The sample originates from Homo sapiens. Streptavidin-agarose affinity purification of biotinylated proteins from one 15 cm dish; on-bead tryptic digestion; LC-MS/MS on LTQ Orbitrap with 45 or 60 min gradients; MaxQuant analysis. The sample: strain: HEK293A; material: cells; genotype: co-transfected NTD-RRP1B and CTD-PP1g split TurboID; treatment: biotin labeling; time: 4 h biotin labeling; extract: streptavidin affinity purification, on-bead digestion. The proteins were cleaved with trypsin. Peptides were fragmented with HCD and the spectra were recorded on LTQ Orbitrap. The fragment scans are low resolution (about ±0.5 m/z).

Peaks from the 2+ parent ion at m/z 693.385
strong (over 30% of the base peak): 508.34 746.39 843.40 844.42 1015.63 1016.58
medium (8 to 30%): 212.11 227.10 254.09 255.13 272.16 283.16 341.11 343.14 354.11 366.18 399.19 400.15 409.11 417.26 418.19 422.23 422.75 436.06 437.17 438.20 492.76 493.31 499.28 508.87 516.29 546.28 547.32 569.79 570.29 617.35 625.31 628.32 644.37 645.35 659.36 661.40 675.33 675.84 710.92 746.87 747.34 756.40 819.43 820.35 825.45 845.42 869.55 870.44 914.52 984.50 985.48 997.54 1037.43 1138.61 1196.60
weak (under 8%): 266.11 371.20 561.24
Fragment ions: {"1015.63": "y9", "1016.58": "y9 iso1", "508.34": "y9^2+", "254.09": "b3-H2O", "272.16": "b3", "819.43": "y7", "516.29": "y4", "820.35": "y7 iso1", "617.35": "y5", "499.28": "y4-NH3 or y9-H2O^2+", "343.14": "a4", "371.20": "b4"}
Ranking: {"SSPVPVSDTQKLK": 0.90}
Calculated monoisotopic mass: 1384.7562 Da; Bond coverage: 5 of 12; Measured neutral mass: 1384.755 Da